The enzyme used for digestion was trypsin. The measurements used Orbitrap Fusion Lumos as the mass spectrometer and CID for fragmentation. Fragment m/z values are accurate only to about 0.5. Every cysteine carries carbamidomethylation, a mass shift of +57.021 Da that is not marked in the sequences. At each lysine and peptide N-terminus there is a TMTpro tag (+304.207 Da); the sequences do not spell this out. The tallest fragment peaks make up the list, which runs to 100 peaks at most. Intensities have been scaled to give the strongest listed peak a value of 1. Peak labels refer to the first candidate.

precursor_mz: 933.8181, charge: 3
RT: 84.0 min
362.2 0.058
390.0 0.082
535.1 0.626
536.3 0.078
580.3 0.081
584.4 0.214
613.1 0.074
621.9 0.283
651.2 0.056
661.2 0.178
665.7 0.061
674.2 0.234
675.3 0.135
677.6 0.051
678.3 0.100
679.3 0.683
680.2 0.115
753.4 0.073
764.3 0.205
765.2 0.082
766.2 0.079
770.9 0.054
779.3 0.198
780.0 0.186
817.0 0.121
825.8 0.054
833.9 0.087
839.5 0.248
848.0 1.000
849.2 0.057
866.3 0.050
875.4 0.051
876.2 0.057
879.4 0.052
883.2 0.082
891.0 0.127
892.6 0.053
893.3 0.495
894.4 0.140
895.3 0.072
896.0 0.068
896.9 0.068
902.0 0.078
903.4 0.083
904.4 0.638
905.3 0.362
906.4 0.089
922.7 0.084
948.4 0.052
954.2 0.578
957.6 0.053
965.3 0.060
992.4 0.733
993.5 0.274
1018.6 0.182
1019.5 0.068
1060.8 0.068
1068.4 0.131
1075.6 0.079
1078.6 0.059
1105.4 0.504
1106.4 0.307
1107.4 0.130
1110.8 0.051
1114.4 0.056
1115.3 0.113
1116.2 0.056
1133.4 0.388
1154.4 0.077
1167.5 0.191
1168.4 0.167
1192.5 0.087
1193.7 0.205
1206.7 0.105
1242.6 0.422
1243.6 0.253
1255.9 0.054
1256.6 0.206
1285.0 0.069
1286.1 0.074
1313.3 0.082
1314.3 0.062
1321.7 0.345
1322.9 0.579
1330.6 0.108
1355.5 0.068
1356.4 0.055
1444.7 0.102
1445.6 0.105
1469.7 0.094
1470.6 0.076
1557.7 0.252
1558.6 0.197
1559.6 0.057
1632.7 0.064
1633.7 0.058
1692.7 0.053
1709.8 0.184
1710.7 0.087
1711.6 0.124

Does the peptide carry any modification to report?
Negative.

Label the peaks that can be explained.
y(5)+ at 535.1; y(7)+ at 764.3; y(8)+ at 893.3; y(9)+ at 992.4; y(10)+ at 1105.4; y(11)+ at 1242.6; y(11)++ at 621.9; y(12)+ at 1355.5; y(12)++ at 678.3; y(13)+ at 1469.7; y(14)+ at 1632.7; y(14)++ at 817.0; y(15)++ at 866.3; b(3)+ at 580.3; b(4)+ at 679.3; b(7)+ at 1068.4; b(8)+ at 1167.5; b(8)++ at 584.4; b(9)+ at 1330.6; b(10)+ at 1444.7; b(11)+ at 1557.7; b(11)++ at 779.3; b(12)++ at 848.0; b(13)++ at 904.4; b(14)++ at 954.2; b(15)++ at 1018.6; b(16)++ at 1075.6; b(17)++ at 1133.4; b(18)++ at 1206.7; b(19)++ at 1256.6; b(21)++ at 1313.3; y(8)-H2O+ at 875.4; y(8)-NH3+ at 876.2; b(4)-H2O+ at 661.2; b(4)+ isotope at 680.2; y(7)+ isotope at 765.2; y(8)+ isotope at 894.4; y(9)+ isotope at 993.5; y(10)+ isotope at 1106.4; b(8)+ isotope at 1168.4; y(11)+ isotope at 1243.6; y(12)+ isotope at 1356.4; b(10)+ isotope at 1445.6; y(13)+ isotope at 1470.6; b(11)+ isotope at 1558.6; y(14)+ isotope at 1633.7

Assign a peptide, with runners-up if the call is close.
* TSSVPEYVYNLHLVENDFVGGR	90%

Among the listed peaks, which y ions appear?
y5, y7, y8, y9, y10, y11, y12, y13, y14 and y15.

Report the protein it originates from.
Plakophilin-2 (PKP2, Q99959), residues 80 to 101.

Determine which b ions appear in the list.
b3, b4, b7, b8, b9, b10, b11, b12, b13, b14, b15, b16, b17, b18, b19 and b21.

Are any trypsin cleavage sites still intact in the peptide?
Zero missed sites.